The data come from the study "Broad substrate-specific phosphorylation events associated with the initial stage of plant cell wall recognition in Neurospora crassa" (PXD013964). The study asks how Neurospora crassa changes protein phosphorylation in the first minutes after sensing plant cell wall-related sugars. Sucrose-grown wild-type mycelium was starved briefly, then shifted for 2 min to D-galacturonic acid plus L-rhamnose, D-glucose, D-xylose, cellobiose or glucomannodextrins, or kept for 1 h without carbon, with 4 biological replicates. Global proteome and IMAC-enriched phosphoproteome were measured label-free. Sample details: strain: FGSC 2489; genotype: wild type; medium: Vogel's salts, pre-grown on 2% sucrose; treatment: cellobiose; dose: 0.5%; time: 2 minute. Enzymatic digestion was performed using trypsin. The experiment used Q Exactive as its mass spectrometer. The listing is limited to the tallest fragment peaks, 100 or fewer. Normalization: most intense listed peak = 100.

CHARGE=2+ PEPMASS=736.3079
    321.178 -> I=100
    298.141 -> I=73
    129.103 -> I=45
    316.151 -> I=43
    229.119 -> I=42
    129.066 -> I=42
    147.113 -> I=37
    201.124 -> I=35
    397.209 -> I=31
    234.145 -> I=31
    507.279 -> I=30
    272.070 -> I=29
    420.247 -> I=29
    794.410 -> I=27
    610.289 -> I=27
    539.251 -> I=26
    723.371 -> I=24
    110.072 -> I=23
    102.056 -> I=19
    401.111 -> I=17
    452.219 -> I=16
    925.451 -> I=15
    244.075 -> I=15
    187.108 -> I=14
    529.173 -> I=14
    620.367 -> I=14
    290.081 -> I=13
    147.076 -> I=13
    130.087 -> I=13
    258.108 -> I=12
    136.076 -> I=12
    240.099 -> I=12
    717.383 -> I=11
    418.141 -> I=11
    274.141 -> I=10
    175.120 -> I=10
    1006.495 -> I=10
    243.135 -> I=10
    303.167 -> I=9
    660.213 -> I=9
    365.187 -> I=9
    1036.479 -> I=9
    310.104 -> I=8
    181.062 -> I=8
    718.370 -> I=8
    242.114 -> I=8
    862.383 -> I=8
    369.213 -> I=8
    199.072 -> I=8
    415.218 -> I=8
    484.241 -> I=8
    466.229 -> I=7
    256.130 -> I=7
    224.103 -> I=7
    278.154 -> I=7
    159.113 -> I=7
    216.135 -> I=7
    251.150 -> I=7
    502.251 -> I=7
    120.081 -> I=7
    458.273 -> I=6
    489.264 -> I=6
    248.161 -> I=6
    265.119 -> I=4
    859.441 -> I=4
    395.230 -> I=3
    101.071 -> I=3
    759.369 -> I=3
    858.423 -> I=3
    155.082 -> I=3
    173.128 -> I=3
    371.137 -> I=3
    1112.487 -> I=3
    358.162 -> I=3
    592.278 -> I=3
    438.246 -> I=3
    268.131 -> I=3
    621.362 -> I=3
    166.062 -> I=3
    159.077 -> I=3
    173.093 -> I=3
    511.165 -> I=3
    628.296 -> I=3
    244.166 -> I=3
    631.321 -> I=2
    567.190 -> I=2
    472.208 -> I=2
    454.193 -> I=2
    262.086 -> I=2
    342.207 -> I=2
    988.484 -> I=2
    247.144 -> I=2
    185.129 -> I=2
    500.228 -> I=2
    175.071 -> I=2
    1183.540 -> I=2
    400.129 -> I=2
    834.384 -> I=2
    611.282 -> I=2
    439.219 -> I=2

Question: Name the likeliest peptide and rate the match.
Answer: EC[+57.0215]EQMALASSSMK, 90%

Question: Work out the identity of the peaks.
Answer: 129.103 y1-H2O+ | 147.113 y1+ | 272.070 b2-H2O+ | 794.410 y8+ | 610.289 y6+ | 539.251 y5+ | 723.371 y7+ | 102.056 a1+ | 401.111 b3-H2O+ | 452.219 y4+ | 925.451 y9+ | 529.173 b4-H2O+ | 290.081 b2+ | 130.087 y1-NH3+ | 418.141 int C[+57.0215]EQ | 660.213 b5-H2O+ | 365.187 y3+ | 1036.479 y10-NH3+ | 278.154 y2+ | 101.071 imm(Q) | 592.278 y6-H2O+ | 262.086 a2+ | 400.129 int C[+57.0215]EQ-H2O

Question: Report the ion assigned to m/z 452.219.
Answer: That's y4+ at m/z 452.219, in other words the last 4 residues (SSMK), charge 1+.

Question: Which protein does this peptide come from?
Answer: FRQ-interacting RNA helicase (frh, Q1K502), residues 452 to 464.

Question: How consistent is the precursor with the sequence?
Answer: Calc. m/z 736.3149, error -9.5 ppm.

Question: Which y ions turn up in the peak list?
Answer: y1, y2, y3, y4, y5, y6, y7, y8 and y9.